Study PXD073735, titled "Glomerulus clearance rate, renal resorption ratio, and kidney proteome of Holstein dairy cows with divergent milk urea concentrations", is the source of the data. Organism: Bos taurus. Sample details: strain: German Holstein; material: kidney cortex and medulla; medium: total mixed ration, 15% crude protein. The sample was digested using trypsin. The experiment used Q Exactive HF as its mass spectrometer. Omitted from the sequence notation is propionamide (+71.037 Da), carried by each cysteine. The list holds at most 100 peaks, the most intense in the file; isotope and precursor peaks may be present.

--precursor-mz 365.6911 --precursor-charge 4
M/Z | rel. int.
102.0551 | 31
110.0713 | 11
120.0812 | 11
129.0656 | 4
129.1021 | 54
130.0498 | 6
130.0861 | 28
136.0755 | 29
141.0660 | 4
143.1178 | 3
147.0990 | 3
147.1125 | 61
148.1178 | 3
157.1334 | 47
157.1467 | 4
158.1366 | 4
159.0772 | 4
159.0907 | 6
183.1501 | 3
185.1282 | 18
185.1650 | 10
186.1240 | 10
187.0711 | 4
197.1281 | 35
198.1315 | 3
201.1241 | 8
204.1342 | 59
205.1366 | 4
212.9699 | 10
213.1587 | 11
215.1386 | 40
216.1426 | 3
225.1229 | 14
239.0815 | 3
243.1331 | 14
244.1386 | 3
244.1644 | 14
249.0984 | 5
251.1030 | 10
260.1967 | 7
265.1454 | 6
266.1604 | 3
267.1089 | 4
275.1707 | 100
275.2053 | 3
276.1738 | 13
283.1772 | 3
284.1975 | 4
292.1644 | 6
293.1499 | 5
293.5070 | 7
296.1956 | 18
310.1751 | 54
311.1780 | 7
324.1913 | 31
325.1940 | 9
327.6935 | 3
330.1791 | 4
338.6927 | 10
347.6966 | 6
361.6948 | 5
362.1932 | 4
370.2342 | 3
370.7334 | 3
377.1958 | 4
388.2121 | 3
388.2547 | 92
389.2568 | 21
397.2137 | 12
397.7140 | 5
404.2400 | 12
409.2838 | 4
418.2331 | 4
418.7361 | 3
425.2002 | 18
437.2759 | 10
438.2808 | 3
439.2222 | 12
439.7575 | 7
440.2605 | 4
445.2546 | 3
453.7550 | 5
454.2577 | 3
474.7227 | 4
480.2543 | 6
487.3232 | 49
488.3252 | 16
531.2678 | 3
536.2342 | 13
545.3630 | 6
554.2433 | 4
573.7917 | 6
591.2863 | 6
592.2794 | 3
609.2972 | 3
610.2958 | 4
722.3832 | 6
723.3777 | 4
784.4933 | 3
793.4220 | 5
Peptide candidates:
- ALEHKVDLEDYK (confident, 99%)
Molecular formula: C65H102N16O22
Precursor mass error: -0.1 ppm
Explained intensity: 35%
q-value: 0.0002
Protein: Fibrinogen alpha chain (FGA, P02672)
Taxon: Bos taurus
Measured neutral mass: 1458.735 Da
Order taken from the database: A1-L2, H4-D7
Fragment ions: 102.0551 [Imm-E]; 110.0713 [Imm-H]; 129.1021 [y1-H2O]; 130.0861 [y1-NH3]; 136.0755 [Imm-Y]; 147.1125 [y1]; 148.1178 [y1 isotope]; 157.1334 [a2]; 158.1366 [a2 isotope]; 185.1282 [b2]; 265.1454 [b7+++]; 292.1644 [y2-H2O]; 293.1499 [y2-NH3]; 310.1751 [y2]; 311.1780 [y2 isotope]; 388.2121 [b7-H2O++]; 397.2137 [b7++]; 397.7140 [b7++ isotope]; 425.2002 [y3]; 453.7550 [b8++]; 454.2577 [b8++ isotope]; 480.2543 [int HKVD]; 536.2342 [y4-H2O]; 554.2433 [y4]; 573.7917 [y9++]; 793.4220 [b7]